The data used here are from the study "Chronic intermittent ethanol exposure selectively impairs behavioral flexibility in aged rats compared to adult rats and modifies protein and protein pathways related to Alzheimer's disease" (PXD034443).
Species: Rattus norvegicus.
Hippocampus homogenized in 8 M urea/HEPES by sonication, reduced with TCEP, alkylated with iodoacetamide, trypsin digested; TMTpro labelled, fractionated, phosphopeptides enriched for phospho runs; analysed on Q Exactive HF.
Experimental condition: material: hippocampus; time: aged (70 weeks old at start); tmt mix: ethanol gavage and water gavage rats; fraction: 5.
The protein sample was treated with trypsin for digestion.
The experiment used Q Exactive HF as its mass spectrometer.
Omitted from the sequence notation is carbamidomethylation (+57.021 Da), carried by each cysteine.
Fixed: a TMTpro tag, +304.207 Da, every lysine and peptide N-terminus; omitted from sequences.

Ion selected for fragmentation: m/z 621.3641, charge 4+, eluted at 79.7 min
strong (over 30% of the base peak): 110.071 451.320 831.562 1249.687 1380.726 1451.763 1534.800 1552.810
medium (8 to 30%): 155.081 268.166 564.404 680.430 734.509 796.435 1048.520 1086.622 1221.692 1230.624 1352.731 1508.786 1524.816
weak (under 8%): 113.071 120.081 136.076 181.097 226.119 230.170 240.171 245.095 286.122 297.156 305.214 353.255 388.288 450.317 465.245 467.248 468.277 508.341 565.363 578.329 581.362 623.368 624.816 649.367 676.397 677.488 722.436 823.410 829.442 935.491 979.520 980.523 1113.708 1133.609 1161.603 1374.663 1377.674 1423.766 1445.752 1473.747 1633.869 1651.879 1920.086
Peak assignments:
m/z 1534.80: b12-18
m/z 1249.69: b9
m/z 1380.73: b10
m/z 831.56: y5
m/z 1451.76: b11
m/z 1552.81: b12
m/z 451.32: y1
m/z 564.40: y2
m/z 155.08: int(PG)
m/z 1221.69: a9
m/z 1086.62: b8
m/z 734.51: y4
m/z 268.17: int(PGL)
m/z 1524.82: a12
m/z 1352.73: a10
m/z 1633.87: b13-18
m/z 136.08: Imm-Y
m/z 677.49: y3
m/z 1423.77: a11
m/z 1651.88: b13
m/z 305.21: whole tag
Proposed sequence: ARPGEITGYMATVPGLLK
Certainty: 99%
Modifications: only the fixed ones | Molecular formula: C100[13C]14H190N24[15N]4O30S | Calculated mass: 2481.4274 Da | Intensity explained: 70% | Bond coverage: 10 of 17 | Protein: Myeloid-associated differentiation marker (Myadm, Q6VBQ5) | Residues: 154-171 | Observed mass: 2481.427 Da